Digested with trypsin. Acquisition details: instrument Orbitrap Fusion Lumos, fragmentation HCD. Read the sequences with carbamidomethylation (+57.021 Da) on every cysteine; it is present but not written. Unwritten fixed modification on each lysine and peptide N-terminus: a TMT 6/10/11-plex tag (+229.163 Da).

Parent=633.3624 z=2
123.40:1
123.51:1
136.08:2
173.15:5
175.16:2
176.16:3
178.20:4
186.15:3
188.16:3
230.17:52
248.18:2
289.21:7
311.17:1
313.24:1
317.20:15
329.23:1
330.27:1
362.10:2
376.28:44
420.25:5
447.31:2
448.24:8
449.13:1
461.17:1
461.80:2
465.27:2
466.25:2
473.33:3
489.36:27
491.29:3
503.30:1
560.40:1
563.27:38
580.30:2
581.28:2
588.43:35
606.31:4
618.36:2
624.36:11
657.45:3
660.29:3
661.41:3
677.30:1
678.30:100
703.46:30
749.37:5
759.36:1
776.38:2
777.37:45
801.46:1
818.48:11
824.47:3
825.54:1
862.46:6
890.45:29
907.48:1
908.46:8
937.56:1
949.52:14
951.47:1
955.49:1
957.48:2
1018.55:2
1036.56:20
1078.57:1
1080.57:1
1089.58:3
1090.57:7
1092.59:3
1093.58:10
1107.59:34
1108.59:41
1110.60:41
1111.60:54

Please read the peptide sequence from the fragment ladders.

The precursor, m/z 633.3624 with charge state 2+, has neutral mass 1264.710 Da.

y series, read from the C-terminus, beginning at water plus a proton (19.018):
y1 376.28: +357.26 = K(+229.16)
y2 489.36: +113.08 = L/I
y3 588.43: +99.07 = V
y4 703.46: +115.03 = D
y5 818.48: +115.02 = D
y6 949.52: +131.04 = M
Delta (MH+ - last y): 316.20 = S with the terminal +229.16

The b series goes from the N-terminus, and its starting value is a proton (1.007):
b1 317.20: +316.19 = S with the terminal +229.16
b2 448.24: +131.04 = M
b3 563.27: +115.03 = D
b4 678.30: +115.03 = D
b5 777.37: +99.07 = V
b6 890.45: +113.08 = L/I
The whole peptide (MH+ - H2O) lies 357.26 above the last b ion, matching K(+229.16)

The match is the peptide SMDDVIK. Its calculated mass is 1264.710 Da. Note that the steps do not separate L from I.

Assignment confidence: very strong, 99%
Assigned peaks: 678.30 b4+; 230.17 intact tag; 777.37 b5+; 376.28 y1+; 563.27 b3+; 588.43 y3+; 703.46 y4+; 890.45 b6+; 489.36 y2+; 317.20 b1+; 949.52 y6+; 818.48 y5+; 624.36 precursor-H2O++; 448.24 b2+; 289.21 a1+; 862.46 a6+; 420.25 a2+; 749.37 a5+; 660.29 b4-H2O+; 362.10 MDD internal; 759.36 b5-H2O+; 801.46 y5-NH3+; 461.17 MDDV internal